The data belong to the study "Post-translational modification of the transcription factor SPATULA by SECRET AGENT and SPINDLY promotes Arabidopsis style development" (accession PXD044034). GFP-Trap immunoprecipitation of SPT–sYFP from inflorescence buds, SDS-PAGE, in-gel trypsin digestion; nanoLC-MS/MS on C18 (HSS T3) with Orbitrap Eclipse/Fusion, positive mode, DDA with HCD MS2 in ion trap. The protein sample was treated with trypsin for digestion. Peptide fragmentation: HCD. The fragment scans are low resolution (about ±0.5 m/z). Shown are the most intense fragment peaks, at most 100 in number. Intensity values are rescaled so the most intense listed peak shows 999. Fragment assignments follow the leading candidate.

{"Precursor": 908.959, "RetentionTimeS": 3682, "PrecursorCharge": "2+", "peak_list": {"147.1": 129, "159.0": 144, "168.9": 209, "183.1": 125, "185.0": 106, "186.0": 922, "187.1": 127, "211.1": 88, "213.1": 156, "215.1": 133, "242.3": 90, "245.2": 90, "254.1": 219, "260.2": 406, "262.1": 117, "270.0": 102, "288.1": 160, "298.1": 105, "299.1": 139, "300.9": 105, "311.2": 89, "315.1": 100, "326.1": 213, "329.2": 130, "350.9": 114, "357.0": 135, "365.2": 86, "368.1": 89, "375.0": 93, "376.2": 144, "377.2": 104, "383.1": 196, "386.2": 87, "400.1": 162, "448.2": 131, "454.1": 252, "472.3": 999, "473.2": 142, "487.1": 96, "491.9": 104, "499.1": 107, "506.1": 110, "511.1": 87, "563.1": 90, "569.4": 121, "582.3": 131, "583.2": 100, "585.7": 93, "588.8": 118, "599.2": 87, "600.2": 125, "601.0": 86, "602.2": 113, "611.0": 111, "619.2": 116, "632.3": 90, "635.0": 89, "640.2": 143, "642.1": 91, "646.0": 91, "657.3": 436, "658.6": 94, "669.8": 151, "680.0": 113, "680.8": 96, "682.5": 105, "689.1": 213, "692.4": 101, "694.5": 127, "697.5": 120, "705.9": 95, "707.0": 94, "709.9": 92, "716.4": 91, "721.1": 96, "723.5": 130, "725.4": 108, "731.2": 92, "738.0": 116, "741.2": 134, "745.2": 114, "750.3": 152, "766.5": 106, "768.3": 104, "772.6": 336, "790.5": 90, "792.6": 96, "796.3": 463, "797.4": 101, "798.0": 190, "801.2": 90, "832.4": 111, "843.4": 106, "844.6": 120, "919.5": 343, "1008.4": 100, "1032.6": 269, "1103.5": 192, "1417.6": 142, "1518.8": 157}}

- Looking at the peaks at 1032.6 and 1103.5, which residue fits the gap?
  The separation is 70.9, consistent with alanine (A) at residue mass 71.0.

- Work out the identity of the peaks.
  y1 (147.1), y2 (260.2), y4 (472.3), y5 (600.2), y6 (657.3), y7 (772.6), y8 (919.5), y9 (1032.6), y10 (1103.5), y12++ (680.8), y13 (1417.6), y14 (1518.8), b2 (186.0), b3 (299.1), b4 (400.1), y5-H2O (582.3), b2-NH3 (168.9), b4-NH3 (383.1), b8-NH3 (768.3), y4 13C (473.2)

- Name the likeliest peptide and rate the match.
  {"ANITGEQALFDGQPDLK": "99%"}

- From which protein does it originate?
  Transcription factor SPATULA (SPT, Q9FUA4), residues 353 to 369 (not unique: other genes encoding it, 3).

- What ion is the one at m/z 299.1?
  m/z 299.1 represents b3, namely the first 3 residues (ANI), charge 1+.